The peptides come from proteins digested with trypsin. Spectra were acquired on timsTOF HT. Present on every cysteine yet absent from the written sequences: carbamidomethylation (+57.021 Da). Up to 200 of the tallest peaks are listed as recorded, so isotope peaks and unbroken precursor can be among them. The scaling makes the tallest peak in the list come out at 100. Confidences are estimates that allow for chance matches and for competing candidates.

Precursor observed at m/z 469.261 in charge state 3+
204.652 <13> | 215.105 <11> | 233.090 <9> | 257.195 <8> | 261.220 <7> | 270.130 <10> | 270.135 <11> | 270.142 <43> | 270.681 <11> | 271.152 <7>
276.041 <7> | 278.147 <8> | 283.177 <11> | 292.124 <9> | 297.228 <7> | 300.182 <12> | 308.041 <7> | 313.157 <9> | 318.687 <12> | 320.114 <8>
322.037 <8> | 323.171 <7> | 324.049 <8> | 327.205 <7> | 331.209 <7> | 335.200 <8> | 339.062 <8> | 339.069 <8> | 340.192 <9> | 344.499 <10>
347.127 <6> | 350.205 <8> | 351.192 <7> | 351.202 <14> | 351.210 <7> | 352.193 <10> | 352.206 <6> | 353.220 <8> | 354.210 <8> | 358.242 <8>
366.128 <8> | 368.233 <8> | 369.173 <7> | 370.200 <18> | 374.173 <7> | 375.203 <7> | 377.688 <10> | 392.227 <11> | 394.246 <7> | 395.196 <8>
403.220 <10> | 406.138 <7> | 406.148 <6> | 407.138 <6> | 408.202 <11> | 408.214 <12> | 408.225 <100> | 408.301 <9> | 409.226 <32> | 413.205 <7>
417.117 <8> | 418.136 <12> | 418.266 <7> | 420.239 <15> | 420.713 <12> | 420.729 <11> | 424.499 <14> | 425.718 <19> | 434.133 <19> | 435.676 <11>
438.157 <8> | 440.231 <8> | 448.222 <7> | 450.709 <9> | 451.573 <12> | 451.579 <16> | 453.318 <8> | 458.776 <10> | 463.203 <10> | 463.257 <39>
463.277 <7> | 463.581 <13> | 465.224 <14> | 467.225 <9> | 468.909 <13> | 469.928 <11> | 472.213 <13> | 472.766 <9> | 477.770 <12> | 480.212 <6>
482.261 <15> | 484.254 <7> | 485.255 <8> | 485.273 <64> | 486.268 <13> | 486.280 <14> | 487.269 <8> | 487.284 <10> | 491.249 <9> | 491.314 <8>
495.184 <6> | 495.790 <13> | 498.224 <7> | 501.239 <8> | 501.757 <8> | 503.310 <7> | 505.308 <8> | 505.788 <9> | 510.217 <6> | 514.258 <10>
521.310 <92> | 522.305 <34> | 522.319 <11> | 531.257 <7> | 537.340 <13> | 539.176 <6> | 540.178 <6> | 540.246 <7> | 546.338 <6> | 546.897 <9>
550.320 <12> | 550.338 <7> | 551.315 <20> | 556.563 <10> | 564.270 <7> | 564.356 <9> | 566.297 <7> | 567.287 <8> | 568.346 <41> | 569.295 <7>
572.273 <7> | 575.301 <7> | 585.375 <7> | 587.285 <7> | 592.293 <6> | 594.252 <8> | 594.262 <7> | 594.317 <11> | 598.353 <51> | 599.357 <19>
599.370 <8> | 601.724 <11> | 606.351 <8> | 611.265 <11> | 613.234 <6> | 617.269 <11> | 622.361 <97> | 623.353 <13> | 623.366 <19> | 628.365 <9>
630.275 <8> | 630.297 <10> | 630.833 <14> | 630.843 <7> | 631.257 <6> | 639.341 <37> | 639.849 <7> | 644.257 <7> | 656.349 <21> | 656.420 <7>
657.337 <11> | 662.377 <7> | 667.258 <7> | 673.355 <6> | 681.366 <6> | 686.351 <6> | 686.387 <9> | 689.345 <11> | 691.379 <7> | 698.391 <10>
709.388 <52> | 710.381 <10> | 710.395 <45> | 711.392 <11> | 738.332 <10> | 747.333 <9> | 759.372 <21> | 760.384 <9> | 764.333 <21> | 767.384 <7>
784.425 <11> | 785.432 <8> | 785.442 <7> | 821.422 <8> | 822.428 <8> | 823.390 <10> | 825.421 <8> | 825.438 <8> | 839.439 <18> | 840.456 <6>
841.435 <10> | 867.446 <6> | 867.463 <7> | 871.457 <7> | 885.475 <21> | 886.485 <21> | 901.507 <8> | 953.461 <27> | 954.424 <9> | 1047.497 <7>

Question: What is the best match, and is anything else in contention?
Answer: {"KKPVDESTLGFGK": "very high, 99%"}

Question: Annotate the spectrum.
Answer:
b2: 257.195
b6-H2O++: 340.192
y3: 351.202
y3 isotope: 352.206
internal LGFG: 375.203
y4: 408.225
y4 isotope: 409.226
b4: 453.318
prec-H2O+++: 463.257
prec-NH3+++: 463.581
y5: 521.310
y5 isotope: 522.319
b5-H2O: 550.338
b5-NH3: 551.315
y11-H2O++: 566.297
b5: 568.346
y11++: 575.301
y6: 622.361
y6 isotope: 623.366
y12-NH3++: 630.833
y12++: 639.341
y7-H2O: 691.379
y7: 709.388
y7 isotope: 710.395
y7 2nd isotope: 711.392
b7-NH3: 767.384
b7: 784.425
b7 isotope: 785.432
b8-H2O: 867.463
b8: 885.475
b8 isotope: 886.485
y9: 953.461